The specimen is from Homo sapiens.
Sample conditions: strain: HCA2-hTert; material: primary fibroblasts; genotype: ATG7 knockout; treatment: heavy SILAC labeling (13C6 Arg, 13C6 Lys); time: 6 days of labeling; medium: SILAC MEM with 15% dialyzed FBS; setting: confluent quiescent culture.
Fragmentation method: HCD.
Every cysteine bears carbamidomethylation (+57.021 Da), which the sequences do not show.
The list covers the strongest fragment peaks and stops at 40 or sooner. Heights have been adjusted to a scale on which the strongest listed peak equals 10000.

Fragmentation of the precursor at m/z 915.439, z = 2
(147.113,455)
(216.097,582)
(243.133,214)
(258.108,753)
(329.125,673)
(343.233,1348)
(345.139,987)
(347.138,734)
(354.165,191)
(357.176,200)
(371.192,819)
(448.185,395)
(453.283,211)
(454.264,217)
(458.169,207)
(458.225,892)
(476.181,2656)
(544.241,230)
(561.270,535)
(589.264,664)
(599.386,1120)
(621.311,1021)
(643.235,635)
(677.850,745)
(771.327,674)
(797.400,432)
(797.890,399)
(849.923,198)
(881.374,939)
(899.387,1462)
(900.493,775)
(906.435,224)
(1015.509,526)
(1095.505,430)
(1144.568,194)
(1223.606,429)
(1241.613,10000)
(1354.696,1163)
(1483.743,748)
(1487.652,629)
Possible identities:
1. MSQELPEDWDKQPVK | 0.99
Share of listed intensity explained: 89%; From protein: Protein disulfide-isomerase (P4HB, P07237); Organism: Homo sapiens; Measured neutral mass: 1828.863 Da; Stretches of unproven order: S2-Q3, E7-D8, W9-D10, K11-Q12, P13-V14
Marked peaks:
(147.113,455) "y1"
(216.097,582) "internal-SQ"
(243.133,214) "internal-EL"
(258.108,753) "internal-QE"
(329.125,673) "b3-H2O"
(343.233,1348) "y3"
(345.139,987) "internal-SQE"
(347.138,734) "b3"
(354.165,191) "unassigned"
(357.176,200) "unassigned"
(371.192,819) "internal-QEL"
(448.185,395) "a4"
(453.283,211) "y4-H2O"
(454.264,217) "y4-NH3"
(458.169,207) "b4-H2O"
(458.225,892) "internal-SQEL"
(476.181,2656) "b4"
(544.241,230) "unassigned"
(561.270,535) "a5"
(589.264,664) "b5"
(599.386,1120) "y5"
(621.311,1021) "y10++"
(643.235,635) "internal-PEDWD"
(677.850,745) "y11++"
(771.327,674) "internal-PEDWDK"
(797.400,432) "y13-H2O++"
(797.890,399) "y13-NH3++"
(849.923,198) "y14++"
(881.374,939) "unassigned"
(899.387,1462) "unassigned"
(900.493,775) "y7"
(906.435,224) "precursor-H2O++"
(1015.509,526) "unassigned"
(1095.505,430) "unassigned"
(1144.568,194) "y9"
(1223.606,429) "y10-H2O"
(1241.613,10000) "y10"
(1354.696,1163) "y11"
(1483.743,748) "y12"
(1487.652,629) "b12"